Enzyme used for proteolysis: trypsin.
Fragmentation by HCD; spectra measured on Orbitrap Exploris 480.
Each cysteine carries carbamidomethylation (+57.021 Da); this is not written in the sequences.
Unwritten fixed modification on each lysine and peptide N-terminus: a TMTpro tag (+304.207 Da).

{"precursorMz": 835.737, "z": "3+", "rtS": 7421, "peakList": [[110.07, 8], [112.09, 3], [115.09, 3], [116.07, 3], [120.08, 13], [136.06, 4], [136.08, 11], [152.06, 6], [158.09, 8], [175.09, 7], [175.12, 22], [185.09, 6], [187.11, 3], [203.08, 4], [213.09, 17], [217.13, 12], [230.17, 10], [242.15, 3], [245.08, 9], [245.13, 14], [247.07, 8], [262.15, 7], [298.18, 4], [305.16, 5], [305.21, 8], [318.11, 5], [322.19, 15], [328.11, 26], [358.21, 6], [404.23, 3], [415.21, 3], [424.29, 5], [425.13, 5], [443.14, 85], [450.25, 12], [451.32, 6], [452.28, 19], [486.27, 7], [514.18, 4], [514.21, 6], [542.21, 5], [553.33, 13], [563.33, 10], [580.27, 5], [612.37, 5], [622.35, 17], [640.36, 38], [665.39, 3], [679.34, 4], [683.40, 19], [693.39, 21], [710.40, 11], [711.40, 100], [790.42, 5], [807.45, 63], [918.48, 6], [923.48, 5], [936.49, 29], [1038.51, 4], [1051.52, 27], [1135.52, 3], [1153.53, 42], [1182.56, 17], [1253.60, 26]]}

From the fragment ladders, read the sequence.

The precursor sits at m/z 835.737 with charge 3+, so the neutral mass is 2504.189 Da.

y series read C-terminus first; origin at water plus a proton (19.018):
y1 175.12: +156.10 = R
y2 322.19: +147.07 = F
y3 450.25: +128.06 = Q
y4 563.33: +113.08 = L/I
y5 710.40: +147.07 = F
y6 807.45: +97.05 = P
y7 936.49: +129.04 = E
y8 1051.52: +115.03 = D
y9 1182.56: +131.04 = M
y10 1253.60: +71.04 = A
Between the last y ion and the whole peptide (MH+): 1251.60 = a gap (residues unknown)

b series read N-terminus first; origin at a proton (1.007):
b1 452.28: +451.27 = F with the terminal +304.21
b2 553.33: +101.05 = T
b3 640.36: +87.03 = S
b4 711.40: +71.04 = A
b6 923.48: +212.08 = a gap that fits D + P (order open)
b7 1038.51: +115.03 = D
b8 1153.53: +115.02 = D

Joining the ladders at b 1153.53 and y 1253.60: 99.07 = V

These singly charged ions give only part of the sequence: FTSA[212.08]DDVAMDEPFLQFR. L is written for L/I.

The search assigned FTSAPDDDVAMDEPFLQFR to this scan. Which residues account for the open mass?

PD weighs 212.080, for the gap of 212.08.
Whole peptide: calculated 2504.185 Da, measured 2504.189.

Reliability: secure
Annotation:
  112.09 R-NH3 immonium
  120.08 F immonium
  158.09 y1-NH3
  175.09 int(AM-CO)
  175.12 y1
  185.09 int(PD-CO)
  203.08 int(AM)
  213.09 int(PD)
  217.13 int(PF-CO)
  242.15 int(LQ)
  245.08 int(DE)
  245.13 int(PF)
  247.07 int(MD)
  305.16 y2-NH3
  305.21 whole tag
  318.11 int(AMD)
  322.19 y2
  328.11 int(PDD)
  358.21 int(PFL)
  404.23 y6 2+
  424.29 a1
  443.14 int(PDDD)
  450.25 y3
  452.28 b1
  486.27 int(PFLQ)
  542.21 int(PDDDV)
  553.33 b2
  563.33 y4
  612.37 a3
  622.35 b3-H2O
  640.36 b3
  683.40 a4
  693.39 b4-H2O
  710.40 y5
  711.40 b4
  790.42 y6-NH3
  807.45 y6
  918.48 y7-H2O
  923.48 b6
  936.49 y7
  1038.51 b7
  1051.52 y8
  1135.52 b8-H2O
  1153.53 b8
  1182.56 y9
  1253.60 y10